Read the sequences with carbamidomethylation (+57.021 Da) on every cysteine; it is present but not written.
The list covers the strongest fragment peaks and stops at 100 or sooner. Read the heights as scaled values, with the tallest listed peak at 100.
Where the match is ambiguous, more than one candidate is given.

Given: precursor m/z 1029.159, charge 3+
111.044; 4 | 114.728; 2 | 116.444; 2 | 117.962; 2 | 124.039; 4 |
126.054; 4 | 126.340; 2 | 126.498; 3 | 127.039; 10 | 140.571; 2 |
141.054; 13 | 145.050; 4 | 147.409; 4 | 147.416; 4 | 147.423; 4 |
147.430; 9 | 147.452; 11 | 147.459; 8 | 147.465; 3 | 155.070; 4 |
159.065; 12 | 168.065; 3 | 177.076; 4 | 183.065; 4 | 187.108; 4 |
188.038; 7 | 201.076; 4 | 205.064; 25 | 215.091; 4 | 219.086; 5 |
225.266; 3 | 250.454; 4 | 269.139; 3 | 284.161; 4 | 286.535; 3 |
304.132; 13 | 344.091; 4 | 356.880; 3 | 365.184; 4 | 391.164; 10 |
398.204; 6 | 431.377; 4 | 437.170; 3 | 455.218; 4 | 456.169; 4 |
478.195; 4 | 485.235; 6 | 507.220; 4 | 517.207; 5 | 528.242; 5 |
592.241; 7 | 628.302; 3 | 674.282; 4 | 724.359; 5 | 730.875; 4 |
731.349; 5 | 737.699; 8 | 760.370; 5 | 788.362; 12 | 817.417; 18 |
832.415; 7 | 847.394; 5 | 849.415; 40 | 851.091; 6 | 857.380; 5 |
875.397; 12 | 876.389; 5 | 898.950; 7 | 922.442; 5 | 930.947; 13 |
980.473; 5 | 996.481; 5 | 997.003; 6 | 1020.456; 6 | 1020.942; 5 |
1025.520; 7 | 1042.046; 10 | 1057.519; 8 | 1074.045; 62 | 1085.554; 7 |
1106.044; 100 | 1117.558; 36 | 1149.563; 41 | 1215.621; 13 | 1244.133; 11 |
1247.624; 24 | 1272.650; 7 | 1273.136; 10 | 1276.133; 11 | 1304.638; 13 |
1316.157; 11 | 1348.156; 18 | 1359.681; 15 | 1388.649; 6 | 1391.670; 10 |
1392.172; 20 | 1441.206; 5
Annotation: no assignments
Candidate peptides: no confident match
Neutral mass: 3084.455 Da

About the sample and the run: organism=Arabidopsis thaliana. Sample details: material: aerial parts; treatment: wind 4 m/s for 5 min; genotype: MKK1-TurboID transgenic. Instrument | Orbitrap Fusion Lumos.